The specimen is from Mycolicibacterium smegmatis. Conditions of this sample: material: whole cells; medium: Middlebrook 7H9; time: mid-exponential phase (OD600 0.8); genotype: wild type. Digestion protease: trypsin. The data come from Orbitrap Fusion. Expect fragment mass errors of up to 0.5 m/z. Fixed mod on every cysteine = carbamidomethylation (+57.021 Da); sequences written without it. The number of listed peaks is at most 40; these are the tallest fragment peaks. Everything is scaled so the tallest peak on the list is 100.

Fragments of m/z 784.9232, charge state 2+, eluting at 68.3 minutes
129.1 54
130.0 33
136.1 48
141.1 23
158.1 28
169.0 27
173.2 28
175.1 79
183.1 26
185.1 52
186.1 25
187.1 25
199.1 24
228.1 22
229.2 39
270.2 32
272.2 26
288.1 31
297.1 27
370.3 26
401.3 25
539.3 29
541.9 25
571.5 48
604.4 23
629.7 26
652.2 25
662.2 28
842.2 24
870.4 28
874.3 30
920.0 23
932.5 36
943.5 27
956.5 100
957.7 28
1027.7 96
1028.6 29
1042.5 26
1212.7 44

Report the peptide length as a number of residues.
Residues: 15.

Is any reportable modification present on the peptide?
The answer is no.

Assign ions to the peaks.
956.5,y9
1027.7,y10
175.1,y1
571.5,y5
1212.7,y12
229.2,b2
270.2,y2-H2O
288.1,y2
1028.6,y10+i
158.1,y1-NH3
957.7,y9+i
401.3,y3
652.2,b7-H2O

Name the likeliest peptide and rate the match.
LDQGQAGDNVGLLLR, near certain, 99%

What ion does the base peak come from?
The ion y9 gives the peak at m/z 956.5; it corresponds to the last 9 residues (GDNVGLLLR), charge 1+.

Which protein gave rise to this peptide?
Elongation factor Tu (tuf, A0QS98), residues 268 to 282.

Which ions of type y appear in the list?
y1, y2, y3, y5, y9, y10 and y12.